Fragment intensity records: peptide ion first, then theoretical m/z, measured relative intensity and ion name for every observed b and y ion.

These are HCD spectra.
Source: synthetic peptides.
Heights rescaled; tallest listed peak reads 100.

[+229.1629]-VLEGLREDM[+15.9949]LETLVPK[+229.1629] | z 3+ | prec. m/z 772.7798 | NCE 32
237.168 5 y2++ | 286.702 1 y3++ | 329.239 10 b1 | 376.276 8 y1 | 442.323 4 b2
449.290 4 b6++ | 473.328 100 y2 | 513.811 2 b7++ | 571.324 48 b8++ | 572.397 14 y3
628.387 1 b4 | 644.842 4 b9++ | 685.481 6 y4 | 701.384 2 b10++ | 741.471 3 b5
765.905 12 b11++ | 786.529 10 y5 | 816.429 11 b12++ | 872.971 20 b13++ | 873.487 23 y13++
915.571 3 y6 | 922.505 27 b14++ | 938.008 3 y14++ | 994.550 7 y15++ | 1028.655 2 y7
1141.641 1 b8 | 1175.691 4 y8 | 1844.004 1 b14

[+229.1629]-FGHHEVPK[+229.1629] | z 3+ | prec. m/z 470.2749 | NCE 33
237.168 5 y2++ | 286.163 1 b3++ | 354.693 30 b4++ | 376.276 16 y1 | 377.239 2 b1
419.214 66 b5++ | 434.260 8 b2 | 468.748 15 b6++ | 473.328 100 y2 | 571.319 52 b3
572.397 14 y3 | 701.440 10 y4 | 708.378 2 b4 | 837.421 2 b5 | 936.489 1 b6

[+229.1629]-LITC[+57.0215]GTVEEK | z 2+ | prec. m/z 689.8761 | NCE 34
147.113 42 y1 | 276.155 44 y2 | 343.254 13 b1 | 405.198 10 y3 | 456.338 31 b2
504.266 6 y4 | 557.386 22 b3 | 717.417 10 b4 | 774.438 26 b5 | 875.486 100 b6
974.554 47 b7 | 1103.597 57 b8 | 1232.639 31 b9

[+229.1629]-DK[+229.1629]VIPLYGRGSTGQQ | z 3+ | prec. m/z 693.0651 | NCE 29
147.076 15 y1 | 345.197 10 b1 | 351.731 10 b2++ | 401.265 50 b3++ | 457.807 100 b4++
562.876 10 b6++ | 866.999 10 y14++ | 914.608 5 b4 | 953.444 5 y9 | 966.059 10 b14++
1163.580 45 y11

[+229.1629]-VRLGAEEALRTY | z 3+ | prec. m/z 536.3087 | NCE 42
182.081 25 y1 | 243.174 21 b2++ | 283.129 14 y2 | 329.239 16 b1 | 363.745 5 b5++
428.266 29 b6++ | 439.230 10 y3 | 492.787 100 b7++ | 528.306 75 b8++ | 552.314 20 y4
584.848 26 b9++ | 623.351 49 y5 | 752.394 44 y6 | 855.525 7 b6 | 881.436 27 y7
952.473 11 y8 | 984.568 24 b7 | 1009.495 28 y9 | 1055.605 23 b8 | 1122.579 19 y10

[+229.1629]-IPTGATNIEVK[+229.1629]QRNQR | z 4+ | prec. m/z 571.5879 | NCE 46
175.119 27 y1 | 303.178 4 y2 | 343.254 100 b1 | 386.574 4 y7+++ | 417.220 8 y3
440.307 2 b2 | 529.823 2 y6++ | 538.979 2 y11+++ | 541.355 8 b3 | 579.357 5 y7++
598.376 29 b4 | 615.348 2 y14+++ | 643.878 3 y8++ | 669.413 12 b5 | 700.420 3 y9++
757.442 3 y10++ | 770.461 3 b6 | 807.966 3 y11++ | 843.484 1 y12++ | 871.995 4 y13++
884.504 4 b7 | 922.519 4 y14++ | 971.045 1 y15++

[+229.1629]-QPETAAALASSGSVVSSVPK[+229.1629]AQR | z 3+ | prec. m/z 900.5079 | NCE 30
175.119 8 y1 | 303.178 3 y2 | 358.229 72 b1 | 414.766 15 y5++ | 464.301 3 y6++
551.333 12 y8++ | 584.324 5 b3 | 600.867 12 y9++ | 650.401 8 y10++ | 685.372 3 b4
693.917 7 y11++ | 722.428 7 y12++ | 756.409 9 b5 | 765.944 11 y13++ | 809.460 10 y14++
827.446 13 b6 | 828.525 46 y5 | 844.978 11 y15++ | 898.483 36 b7 | 901.520 10 y16++
927.594 8 y6 | 937.039 10 y17++ | 972.557 4 y18++ | 1008.076 4 y19++ | 1011.567 21 b8
1014.626 18 y7 | 1058.600 6 y20++ | 1082.604 20 b9 | 1101.658 43 y8 | 1163.655 4 b20++
1169.636 9 b10 | 1171.647 100 y22++ | 1200.726 43 y9 | 1263.202 8 b22++ | 1299.795 7 y10
1386.827 4 y11 | 1443.848 13 y12 | 1530.880 9 y13 | 1617.912 7 y14 | 1688.949 6 y15

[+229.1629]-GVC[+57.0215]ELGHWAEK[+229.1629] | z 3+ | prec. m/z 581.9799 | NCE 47
287.192 38 b1 | 376.276 69 y1 | 386.260 62 b2 | 450.250 1 y5++ | 491.753 3 b7++
505.318 35 y2 | 546.291 53 b3 | 576.355 61 y3 | 675.333 100 b4 | 762.435 20 y4
788.417 30 b5 | 845.439 41 b6 | 956.515 2 y6 | 982.498 1 b7

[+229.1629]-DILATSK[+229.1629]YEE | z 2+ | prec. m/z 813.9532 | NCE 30
345.197 100 b1 | 458.281 63 b2 | 571.365 54 b3 | 594.374 43 b7++ | 642.402 34 b4
675.905 33 b8++ | 740.427 64 b9++ | 743.450 15 b5 | 797.424 12 y4 | 830.482 7 b6
884.456 15 y5 | 985.504 23 y6 | 1056.541 28 y7 | 1169.625 22 y8 | 1282.709 14 y9